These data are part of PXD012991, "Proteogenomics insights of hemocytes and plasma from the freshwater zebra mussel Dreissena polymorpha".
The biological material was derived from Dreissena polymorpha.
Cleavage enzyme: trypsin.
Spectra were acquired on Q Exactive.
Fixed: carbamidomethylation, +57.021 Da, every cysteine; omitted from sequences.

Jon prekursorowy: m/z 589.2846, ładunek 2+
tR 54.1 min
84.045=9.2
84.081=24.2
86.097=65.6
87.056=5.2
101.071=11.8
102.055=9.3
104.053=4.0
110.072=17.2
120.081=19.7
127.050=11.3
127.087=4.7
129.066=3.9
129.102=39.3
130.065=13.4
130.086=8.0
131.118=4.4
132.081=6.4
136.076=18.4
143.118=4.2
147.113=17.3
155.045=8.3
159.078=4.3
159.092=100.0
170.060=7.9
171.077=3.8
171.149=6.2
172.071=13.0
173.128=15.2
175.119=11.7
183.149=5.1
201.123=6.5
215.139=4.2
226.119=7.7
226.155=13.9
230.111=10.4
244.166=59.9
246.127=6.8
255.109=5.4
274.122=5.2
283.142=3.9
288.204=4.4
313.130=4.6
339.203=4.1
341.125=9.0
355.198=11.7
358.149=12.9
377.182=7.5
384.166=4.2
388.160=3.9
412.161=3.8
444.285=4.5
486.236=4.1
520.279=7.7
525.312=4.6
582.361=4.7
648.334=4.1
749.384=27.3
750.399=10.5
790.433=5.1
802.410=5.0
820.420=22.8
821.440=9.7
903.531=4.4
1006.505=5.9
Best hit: GNWATQFEPK (very high, 99%)
Modified residues: none
Elemental formula: C54H76N14O16
Monoisotopic mass: 1176.5564 Da
Matched intensity: 58%
Measured neutral mass: 1176.555 Da
Order not shown by the fragments: G1-N2, F7-E8
Fragment assignments: {"84.05": "E-H2O immonium", "84.08": "K-NH3 immonium", "87.06": "N immonium", "101.07": "Q immonium", "102.06": "E immonium", "120.08": "F immonium", "129.10": "y(1)-H2O+", "130.09": "y(1)-NH3+", "147.11": "y(1)+", "155.05": "b(2)-NH3+", "159.09": "W immonium", "172.07": "b(2)+", "226.16": "y(2)-H2O+", "244.17": "y(2)+", "341.13": "b(3)-NH3+", "355.20": "y(3)-H2O+", "358.15": "b(3)+", "377.18": "internal-TQF", "412.16": "b(4)-NH3+", "520.28": "y(4)+", "648.33": "y(5)+", "749.38": "y(6)+", "802.41": "y(7)-H2O+", "820.42": "y(7)+", "1006.51": "y(8)+"}